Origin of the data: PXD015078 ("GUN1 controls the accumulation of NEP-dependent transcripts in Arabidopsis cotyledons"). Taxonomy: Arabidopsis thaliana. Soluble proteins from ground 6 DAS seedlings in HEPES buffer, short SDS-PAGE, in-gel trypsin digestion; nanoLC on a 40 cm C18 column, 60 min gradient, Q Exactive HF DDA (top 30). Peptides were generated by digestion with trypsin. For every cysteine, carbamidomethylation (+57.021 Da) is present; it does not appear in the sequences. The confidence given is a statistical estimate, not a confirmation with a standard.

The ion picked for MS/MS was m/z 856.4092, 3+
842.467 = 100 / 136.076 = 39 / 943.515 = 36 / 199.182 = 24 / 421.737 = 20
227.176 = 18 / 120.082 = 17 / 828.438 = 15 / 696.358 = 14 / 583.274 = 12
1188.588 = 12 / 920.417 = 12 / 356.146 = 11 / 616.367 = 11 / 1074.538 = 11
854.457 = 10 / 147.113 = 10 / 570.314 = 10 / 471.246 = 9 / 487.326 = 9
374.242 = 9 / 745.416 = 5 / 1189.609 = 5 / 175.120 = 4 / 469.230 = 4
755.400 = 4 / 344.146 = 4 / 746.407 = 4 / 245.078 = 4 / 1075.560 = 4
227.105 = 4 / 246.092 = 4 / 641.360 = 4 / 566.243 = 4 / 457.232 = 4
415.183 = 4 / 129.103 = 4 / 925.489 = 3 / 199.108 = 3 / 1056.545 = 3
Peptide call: LLEDVANVDCSYNMTPEELNIK
Assignment confidence: near certain, 99%
Other candidates: none found
Calculated monoisotopic mass: 2566.1931 Da; Matched intensity: 87%; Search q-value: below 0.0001; Source protein: D-3-phosphoglycerate dehydrogenase 1, chloroplastic (PGDH1, O49485); Location: 77-98; Precursor neutral mass: 2566.206 Da
Labelled peaks:
* 129.103 = y1-H2O
* 136.076 = imm. Y
* 147.113 = y1
* 199.108 = TP internal
* 199.182 = a2
* 227.105 = PE internal
* 227.176 = b2
* 245.078 = ED internal
* 246.092 = NM internal
* 344.146 = EDV internal
* 356.146 = PEE internal
* 374.242 = y3
* 415.183 = EDVA internal
* 421.737 = y7 2+
* 457.232 = LEDV internal
* 469.230 = PEEL internal
* 471.246 = b4
* 487.326 = y4
* 570.314 = b5
* 583.274 = PEELN internal
* 616.367 = y5
* 641.360 = b6
* 696.358 = PEELNI internal
* 745.416 = y6
* 755.400 = b7
* 842.467 = y7
* 854.457 = b8
* 925.489 = y8-H2O
* 943.515 = y8
* 1056.545 = y9-H2O
* 1074.538 = y9
* 1188.588 = y10